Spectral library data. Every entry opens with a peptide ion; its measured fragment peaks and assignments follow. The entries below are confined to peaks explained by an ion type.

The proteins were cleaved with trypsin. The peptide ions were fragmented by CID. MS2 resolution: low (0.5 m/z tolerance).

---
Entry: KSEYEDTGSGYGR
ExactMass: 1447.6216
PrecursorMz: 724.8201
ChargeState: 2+
ms2:
  715.6: 1000  # precursor-H2O++
  697.1: 667  # y(7)
  752.0: 360  # b(6)
  698.2: 349  # y(7) M+1
  1320.1: 327  # y(12)
  1321.2: 274  # y(12) M+1
  812.0: 215  # y(8)
  596.0: 200  # y(6)
  941.3: 186  # y(9)
  813.1: 121  # y(8) M+1
  942.3: 118  # y(9) M+1
  753.1: 97  # b(6) M+1
  1233.0: 93  # y(11)
  539.0: 70  # y(5)
  1104.2: 69  # y(10)
  619.2: 67  # b(5)-H2O
Match confidence: 99%

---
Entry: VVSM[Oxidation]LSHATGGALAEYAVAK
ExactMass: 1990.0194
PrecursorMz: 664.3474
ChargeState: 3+
ms2:
  620.8: 1000  # b(13)++
  564.2: 816  # b(12)++
  656.4: 663  # b(14)++
  751.2: 628  # y(7)
  680.1: 466  # y(6)
  551.3: 402  # y(5)
  837.7: 372  # b(17)++
  887.5: 259  # b(18)++
  897.0: 217  # y(18)++
  922.7: 191  # b(19)++
  802.5: 175  # b(16)++
  864.2: 166  # y(8)
  552.1: 158  # y(5) M+1
  721.2: 153  # b(15)++
  317.1: 113  # y(3)
  555.2: 110  # b(12)-H2O++
  500.1: 103  # b(10)++
Match confidence: 99%

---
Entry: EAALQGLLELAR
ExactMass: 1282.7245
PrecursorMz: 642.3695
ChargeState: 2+
ms2:
  771.2: 1000  # y(7)
  601.2: 580  # y(5)
  772.2: 550  # y(7) M+1
  488.1: 450  # y(4)
  542.2: 438  # y(10)++
  899.2: 342  # y(8)
  633.1: 278  # precursor-H2O++
  367.1: 261  # b(4)-H2O
  602.1: 245  # y(5) M+1
  665.1: 240  # b(7)-H2O
  552.1: 232  # b(6)-H2O
  495.0: 223  # b(5)-H2O
  246.1: 216  # y(2)
  359.0: 209  # y(3)
  513.1: 204  # b(5)
  489.1: 190  # y(4) M+1
  796.2: 184  # b(8)
  778.2: 166  # b(8)-H2O
  506.7: 162  # y(9)++
  683.1: 148  # b(7)
Match confidence: 99%

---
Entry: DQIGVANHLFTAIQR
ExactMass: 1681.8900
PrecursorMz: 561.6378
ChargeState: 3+
ms2:
  720.4: 1000  # y(13)++
  663.7: 692  # y(12)++
  244.0: 323  # b(2)
  585.6: 255  # y(10)++
  550.0: 250  # y(9)++
  548.2: 161  # b(10)++
  357.0: 142  # b(3)
  711.4: 93  # y(13)-H2O++
  588.2: 85  # y(5)
  513.1: 82  # b(5)
  416.1: 57  # y(3)
  487.2: 52  # y(4)
  226.0: 42  # b(2)-H2O
  514.1: 37  # b(5) M+1
  358.0: 31  # b(3) M+1
Match confidence: 99%

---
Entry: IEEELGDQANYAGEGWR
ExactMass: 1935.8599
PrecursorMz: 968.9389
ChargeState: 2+
ms2:
  675.0: 1000  # y(6)
  604.1: 840  # y(5)
  838.1: 822  # y(7)
  1023.2: 470  # y(9)
  985.2: 343  # b(9)
  676.1: 342  # y(6) M+1
  786.1: 259  # b(7)
  418.0: 253  # y(3)
  1134.2: 225  # y(10)-NH3
  914.1: 224  # b(8)
Match confidence: 99%